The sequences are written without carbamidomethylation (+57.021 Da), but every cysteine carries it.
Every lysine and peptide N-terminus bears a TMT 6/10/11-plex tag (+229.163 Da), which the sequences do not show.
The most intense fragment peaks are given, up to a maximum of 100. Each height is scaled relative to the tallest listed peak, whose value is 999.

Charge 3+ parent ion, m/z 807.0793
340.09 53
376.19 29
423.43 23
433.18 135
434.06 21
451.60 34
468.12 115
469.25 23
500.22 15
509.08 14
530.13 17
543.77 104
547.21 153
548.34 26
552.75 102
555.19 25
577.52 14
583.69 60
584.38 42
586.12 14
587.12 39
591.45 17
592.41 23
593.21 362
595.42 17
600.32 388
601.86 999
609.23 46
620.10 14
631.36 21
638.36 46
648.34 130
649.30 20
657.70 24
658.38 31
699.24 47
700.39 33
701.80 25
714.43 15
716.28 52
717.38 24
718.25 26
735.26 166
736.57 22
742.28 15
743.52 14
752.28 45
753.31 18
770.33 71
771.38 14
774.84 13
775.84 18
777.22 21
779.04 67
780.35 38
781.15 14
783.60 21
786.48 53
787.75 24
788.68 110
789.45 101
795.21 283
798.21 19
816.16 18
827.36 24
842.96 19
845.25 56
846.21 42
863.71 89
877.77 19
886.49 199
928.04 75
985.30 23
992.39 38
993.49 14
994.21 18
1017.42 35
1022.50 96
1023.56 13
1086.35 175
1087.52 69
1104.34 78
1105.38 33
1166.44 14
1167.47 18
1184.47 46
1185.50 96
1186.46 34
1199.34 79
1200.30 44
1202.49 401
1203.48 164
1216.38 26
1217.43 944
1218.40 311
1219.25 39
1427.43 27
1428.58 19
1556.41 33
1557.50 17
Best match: DIEEEGDSIPLEQSTNGK
Confidence: 0.90
Next best: -
Mods: only the fixed ones; Monoisotopic mass: 2418.2168 Da; Precursor neutral mass: 2418.216 Da
Fragment matches:
m/z 376.19: y1
m/z 433.18: y2
m/z 434.06: y2 isotope
m/z 547.21: y3
m/z 548.34: y3 isotope
m/z 552.75: b8 2+
m/z 587.12: b3
m/z 593.21: y9-H2O 2+ or y9-NH3 2+
m/z 600.32: b9-H2O 2+
m/z 601.86: y9 2+
m/z 609.23: b9 2+
m/z 648.34: y4
m/z 649.30: y4 isotope
m/z 657.70: b10 2+
m/z 658.38: y10 2+
m/z 701.80: y11 2+
m/z 716.28: b4
m/z 718.25: y5-NH3
m/z 735.26: y5
m/z 787.75: y13 2+
m/z 827.36: b5-H2O
m/z 845.25: b5
m/z 886.49: b14 2+
m/z 992.39: y7
m/z 993.49: y7 isotope
m/z 1017.42: b7
m/z 1022.50: b17 2+
m/z 1086.35: b8-H2O
m/z 1104.34: b8
m/z 1185.50: y9-NH3
m/z 1186.46: y9-NH3 isotope
m/z 1202.49: y9
m/z 1203.48: y9 isotope
m/z 1217.43: b9
m/z 1218.40: b9 isotope

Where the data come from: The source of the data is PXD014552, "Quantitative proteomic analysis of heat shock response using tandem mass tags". Sampled organism(s): Saccharomyces cerevisiae. Fragment tolerance: 0.5 m/z.